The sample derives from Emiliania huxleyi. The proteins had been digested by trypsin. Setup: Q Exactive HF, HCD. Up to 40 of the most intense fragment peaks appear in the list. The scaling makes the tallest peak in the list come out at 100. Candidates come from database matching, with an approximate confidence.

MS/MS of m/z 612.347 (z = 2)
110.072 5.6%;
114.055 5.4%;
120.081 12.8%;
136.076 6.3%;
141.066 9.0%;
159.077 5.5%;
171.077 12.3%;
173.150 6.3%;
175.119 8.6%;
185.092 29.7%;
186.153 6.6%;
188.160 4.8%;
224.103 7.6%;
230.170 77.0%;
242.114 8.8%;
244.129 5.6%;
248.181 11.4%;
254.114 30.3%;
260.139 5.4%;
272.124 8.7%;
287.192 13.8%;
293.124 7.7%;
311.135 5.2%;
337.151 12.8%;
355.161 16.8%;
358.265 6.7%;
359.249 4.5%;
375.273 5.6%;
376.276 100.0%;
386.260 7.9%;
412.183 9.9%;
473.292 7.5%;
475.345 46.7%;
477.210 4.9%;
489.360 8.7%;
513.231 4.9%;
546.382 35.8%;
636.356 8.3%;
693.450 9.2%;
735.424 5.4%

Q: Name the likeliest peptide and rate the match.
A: [Acetyl]-AASTGTFAVK[TMT6plex] (prob. 0.99)

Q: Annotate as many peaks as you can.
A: 114.055 b(1) | 120.081 immonium F | 141.066 int(AS-H2O) | 159.077 int(AS) | 185.092 b(2) | 230.170 intact tag | 244.129 a(3) | 254.114 b(3)-H2O | 272.124 b(3) | 355.161 b(4)-H2O | 358.265 y(1)-H2O | 359.249 y(1)-NH3 | 376.276 y(1) | 412.183 b(5)-H2O | 475.345 y(2) | 513.231 b(6)-H2O | 546.382 y(3) | 693.450 y(4)

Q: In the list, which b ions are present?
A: b1, b2 and b3.